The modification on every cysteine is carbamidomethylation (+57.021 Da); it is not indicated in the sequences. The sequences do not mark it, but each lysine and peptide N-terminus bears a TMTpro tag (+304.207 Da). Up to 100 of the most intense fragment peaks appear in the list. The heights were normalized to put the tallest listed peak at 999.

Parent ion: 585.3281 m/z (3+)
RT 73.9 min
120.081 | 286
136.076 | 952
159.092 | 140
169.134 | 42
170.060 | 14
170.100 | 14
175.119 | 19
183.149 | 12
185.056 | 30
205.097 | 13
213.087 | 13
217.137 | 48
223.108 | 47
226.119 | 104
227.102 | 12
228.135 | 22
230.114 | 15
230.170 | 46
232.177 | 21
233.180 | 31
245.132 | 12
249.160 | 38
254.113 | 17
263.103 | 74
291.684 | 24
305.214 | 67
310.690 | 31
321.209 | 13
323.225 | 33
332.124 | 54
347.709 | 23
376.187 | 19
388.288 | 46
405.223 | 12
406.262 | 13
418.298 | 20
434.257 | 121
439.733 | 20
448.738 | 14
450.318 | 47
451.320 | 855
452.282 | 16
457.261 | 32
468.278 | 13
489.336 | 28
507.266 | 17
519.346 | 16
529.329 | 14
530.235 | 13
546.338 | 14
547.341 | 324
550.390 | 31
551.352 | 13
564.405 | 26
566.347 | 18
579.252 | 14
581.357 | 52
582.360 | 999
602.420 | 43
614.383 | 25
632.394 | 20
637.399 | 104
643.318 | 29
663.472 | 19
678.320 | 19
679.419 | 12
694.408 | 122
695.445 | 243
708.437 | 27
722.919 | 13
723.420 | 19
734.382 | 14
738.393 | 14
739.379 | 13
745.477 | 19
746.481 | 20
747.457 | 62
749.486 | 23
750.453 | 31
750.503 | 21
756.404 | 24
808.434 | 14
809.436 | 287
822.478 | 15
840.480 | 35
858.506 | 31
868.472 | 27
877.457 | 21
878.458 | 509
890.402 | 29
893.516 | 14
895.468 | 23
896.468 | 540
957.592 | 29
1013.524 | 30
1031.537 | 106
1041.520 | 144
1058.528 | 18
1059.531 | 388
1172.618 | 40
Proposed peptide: EIFDSYIMK - very strong
Modifications: only the fixed ones
Formula: C69[13C]14H130N12[15N]4O22S
Share of listed intensity explained: 75%
Bond coverage: 8 of 8
Fragment matches: y(1) (451.320), y(2) (582.360), y(2)++ (291.684), y(3) (695.445), y(4) (858.506), b(1) (434.257), b(2) (547.341), b(3) (694.408), b(4) (809.436), b(5) (896.468), b(6) (1059.531), b(7) (1172.618), b(2)-H2O (529.329), b(5)-H2O (878.458), b(6)-H2O (1041.520), a(1) (406.262), a(2) (519.346), a(5) (868.472), a(6) (1031.537), int(IM-CO) (217.137), int(IM) (245.132), int(FD) (263.103), int(IFD) (376.187), immonium F (120.081), immonium Y (136.076), intact tag (305.214)

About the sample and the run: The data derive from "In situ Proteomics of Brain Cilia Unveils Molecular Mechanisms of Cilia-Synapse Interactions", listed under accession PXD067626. The sample is from Mus musculus. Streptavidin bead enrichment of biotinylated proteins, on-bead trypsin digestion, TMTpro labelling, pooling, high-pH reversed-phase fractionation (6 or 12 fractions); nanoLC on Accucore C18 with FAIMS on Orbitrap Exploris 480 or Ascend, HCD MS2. Recorded for this sample: extract: streptavidin-enriched biotinylated proteins; fraction: fraction 8. The peptides result from digestion with trypsin. The fragments were produced by HCD.